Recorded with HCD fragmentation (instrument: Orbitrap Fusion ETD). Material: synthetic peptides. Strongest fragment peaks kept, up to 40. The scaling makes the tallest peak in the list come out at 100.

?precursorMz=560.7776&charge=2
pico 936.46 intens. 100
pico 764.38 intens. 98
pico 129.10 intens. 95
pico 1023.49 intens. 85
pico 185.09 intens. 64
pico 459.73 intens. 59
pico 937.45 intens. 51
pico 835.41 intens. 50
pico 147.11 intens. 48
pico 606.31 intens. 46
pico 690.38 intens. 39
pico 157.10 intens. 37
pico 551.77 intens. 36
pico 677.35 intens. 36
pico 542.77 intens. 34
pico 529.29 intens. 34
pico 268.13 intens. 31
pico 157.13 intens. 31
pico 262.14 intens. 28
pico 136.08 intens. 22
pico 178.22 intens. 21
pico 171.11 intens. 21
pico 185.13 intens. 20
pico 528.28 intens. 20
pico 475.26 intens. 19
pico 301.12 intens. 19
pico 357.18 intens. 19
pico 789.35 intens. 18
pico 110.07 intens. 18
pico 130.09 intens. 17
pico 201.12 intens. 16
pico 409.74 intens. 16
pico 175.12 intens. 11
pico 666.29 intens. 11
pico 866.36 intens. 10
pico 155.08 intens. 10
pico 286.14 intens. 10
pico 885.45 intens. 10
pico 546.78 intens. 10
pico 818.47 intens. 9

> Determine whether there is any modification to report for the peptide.
Nope.

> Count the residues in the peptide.
Its length is 12 residues.

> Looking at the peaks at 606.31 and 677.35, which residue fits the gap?
With a residue mass of 71.04, alanine (A) matches the gap of 71.04.

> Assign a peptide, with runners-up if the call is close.
1. PSTASAGSSLDK, 99%

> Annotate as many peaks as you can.
147.11 is y1 | 262.14 is y2 | 606.31 is y6 | 677.35 is y7 | 764.38 is y8 | 835.41 is y9 | 936.46 is y10 | 1023.49 is y11 | 185.09 is b2 | 286.14 is b3 | 357.18 is b4 | 129.10 is y1-H2O | 130.09 is y1-NH3 | 459.73 is y10-H2O++ | 268.13 is b3-H2O | 157.10 is a2 | 551.77 is precursor-H2O++ | 201.12 is SL internal | 937.45 is y10 M+1

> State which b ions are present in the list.
b2, b3 and b4.

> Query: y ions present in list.
y1, y2, y6, y7, y8, y9, y10 and y11.